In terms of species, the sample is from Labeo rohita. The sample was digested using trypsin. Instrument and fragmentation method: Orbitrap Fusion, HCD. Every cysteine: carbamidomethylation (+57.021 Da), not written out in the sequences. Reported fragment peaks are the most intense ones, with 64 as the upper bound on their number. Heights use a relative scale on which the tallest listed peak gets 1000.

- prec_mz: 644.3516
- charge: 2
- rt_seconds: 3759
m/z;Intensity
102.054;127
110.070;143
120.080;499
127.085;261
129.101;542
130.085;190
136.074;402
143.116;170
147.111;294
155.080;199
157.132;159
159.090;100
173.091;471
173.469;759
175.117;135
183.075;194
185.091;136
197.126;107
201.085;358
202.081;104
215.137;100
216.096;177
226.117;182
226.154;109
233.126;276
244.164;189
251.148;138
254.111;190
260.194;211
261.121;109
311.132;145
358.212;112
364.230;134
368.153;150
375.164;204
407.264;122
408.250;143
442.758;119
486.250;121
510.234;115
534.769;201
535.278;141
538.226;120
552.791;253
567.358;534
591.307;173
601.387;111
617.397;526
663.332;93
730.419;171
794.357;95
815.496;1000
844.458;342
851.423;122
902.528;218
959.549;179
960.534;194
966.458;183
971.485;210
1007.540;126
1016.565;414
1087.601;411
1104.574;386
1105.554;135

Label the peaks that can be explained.
102.05 is a1; 120.08 is imm. F; 129.10 is y1-H2O; 130.09 is y1-NH3; 147.11 is y1; 173.09 is a2; 183.08 is b2-H2O; 185.09 is int. SP; 201.09 is b2; 202.08 is int. GGS; 254.11 is b3-H2O; 260.19 is y2; 311.13 is b4-H2O; 358.21 is int. PLF; 368.15 is b5-H2O; 407.26 is y3; 408.25 is y7^2+; 442.76 is y8-H2O^2+; 617.40 is y5; 815.50 is y7; 902.53 is y8; 959.55 is y9; 1016.57 is y10; 1087.60 is y11

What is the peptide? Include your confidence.
EAAGGSPTPLFLK
Conf.: near certain
Runners-up: none in contention

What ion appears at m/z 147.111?
m/z 147.111: y1, the last residue (K), charge 1+.

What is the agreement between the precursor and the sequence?
A theoretical m/z of 644.3508 puts the error at +1.2 ppm.

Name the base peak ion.
Assignment for m/z 815.496: y7, i.e. the last 7 residues (PTPLFLK), charge 1+.